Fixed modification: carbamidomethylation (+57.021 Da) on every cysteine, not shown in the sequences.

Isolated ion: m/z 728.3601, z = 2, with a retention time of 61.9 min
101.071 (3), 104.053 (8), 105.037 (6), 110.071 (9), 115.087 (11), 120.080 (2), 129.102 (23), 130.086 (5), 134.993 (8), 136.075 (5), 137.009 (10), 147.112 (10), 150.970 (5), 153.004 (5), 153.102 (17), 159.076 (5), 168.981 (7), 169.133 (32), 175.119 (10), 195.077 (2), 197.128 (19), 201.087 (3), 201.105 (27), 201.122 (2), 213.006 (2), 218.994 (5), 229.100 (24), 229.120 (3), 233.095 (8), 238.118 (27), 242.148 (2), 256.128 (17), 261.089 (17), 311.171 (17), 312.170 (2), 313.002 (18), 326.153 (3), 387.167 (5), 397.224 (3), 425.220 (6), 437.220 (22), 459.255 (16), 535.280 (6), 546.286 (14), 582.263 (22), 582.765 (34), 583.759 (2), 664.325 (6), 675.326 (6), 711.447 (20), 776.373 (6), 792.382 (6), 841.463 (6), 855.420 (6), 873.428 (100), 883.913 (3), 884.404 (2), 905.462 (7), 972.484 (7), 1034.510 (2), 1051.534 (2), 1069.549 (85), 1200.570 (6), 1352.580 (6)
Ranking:
1. ASPMPVPTESPSQK (almost certain, 99%)
Modifications: none; Theoretical neutral mass: 1454.7075 Da; Error: -1.3 ppm; Residues whose order the peaks leave open: A1-S2, P11-Q13
Peak assignments: 147.11 is y1 +K, 459.26 is y4 +PSQ, 546.29 is y5 +S, 675.33 is y6 +E, 776.37 is y7 +T, 873.43 is y8 +P, 437.22 is y8^2, 972.48 is y9 +V, 1069.55 is y10 +P, 535.28 is y10^2, 159.08 is b2 +AS, 256.13 is b3 +P, 387.17 is b4 +M, 129.10 is y1-H2O, 130.09 is y1-NH3, 855.42 is y8-H2O, 1051.53 is y10-H2O, 238.12 is b3-H2O, 169.13 is int. PV-CO, 197.13 is int. PV, 201.11 is int. PM-CO, 229.10 is int. PM, 326.15 is int. PMP, 425.22 is int. PMPV, 101.07 is imm(Q), 104.05 is imm(M)

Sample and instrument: Species in the dataset: Macaca mulatta and Rattus norvegicus. Digest: trypsin. Instrument | Q Exactive.